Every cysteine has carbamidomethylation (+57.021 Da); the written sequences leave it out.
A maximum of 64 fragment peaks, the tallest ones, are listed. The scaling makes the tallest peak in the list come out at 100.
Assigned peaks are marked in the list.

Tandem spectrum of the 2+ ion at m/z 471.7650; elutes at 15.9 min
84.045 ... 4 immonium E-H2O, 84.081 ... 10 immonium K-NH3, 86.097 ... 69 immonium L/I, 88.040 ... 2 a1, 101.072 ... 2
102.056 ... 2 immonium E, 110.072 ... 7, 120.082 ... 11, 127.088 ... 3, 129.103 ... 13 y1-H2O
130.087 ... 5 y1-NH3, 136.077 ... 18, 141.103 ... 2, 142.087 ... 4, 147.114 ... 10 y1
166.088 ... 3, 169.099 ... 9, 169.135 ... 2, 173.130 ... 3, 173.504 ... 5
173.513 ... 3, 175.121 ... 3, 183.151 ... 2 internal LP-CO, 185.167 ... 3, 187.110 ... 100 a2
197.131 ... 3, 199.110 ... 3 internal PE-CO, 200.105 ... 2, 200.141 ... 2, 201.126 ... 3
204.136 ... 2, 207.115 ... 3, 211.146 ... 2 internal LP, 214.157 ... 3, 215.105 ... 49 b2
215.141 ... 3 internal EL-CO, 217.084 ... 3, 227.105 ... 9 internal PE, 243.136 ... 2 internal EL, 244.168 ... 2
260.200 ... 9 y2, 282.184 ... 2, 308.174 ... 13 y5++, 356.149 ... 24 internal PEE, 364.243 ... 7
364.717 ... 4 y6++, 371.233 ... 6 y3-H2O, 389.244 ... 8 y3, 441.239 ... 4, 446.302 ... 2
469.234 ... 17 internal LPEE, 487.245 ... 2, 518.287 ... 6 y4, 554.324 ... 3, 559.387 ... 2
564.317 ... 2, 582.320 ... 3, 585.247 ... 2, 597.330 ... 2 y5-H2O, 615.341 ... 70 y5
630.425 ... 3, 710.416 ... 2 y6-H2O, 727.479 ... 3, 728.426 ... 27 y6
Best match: DVLPEELK
Confidence: near certain, 99%
Close rivals: nothing close
Modified residues: none; Chemical formula: C42H71N9O15; Bonds covered: 6 of 7; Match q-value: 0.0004; Protein: Threonine synthase (THR4, P16120); Neutral mass: 941.515 Da

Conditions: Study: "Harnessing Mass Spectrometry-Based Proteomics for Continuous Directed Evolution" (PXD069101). The biological material was derived from Saccharomyces cerevisiae. Experimental condition: method: nano C18 LC, Orbitrap Fusion DDA, label-free. Digested with trypsin. Ions fragmented via HCD.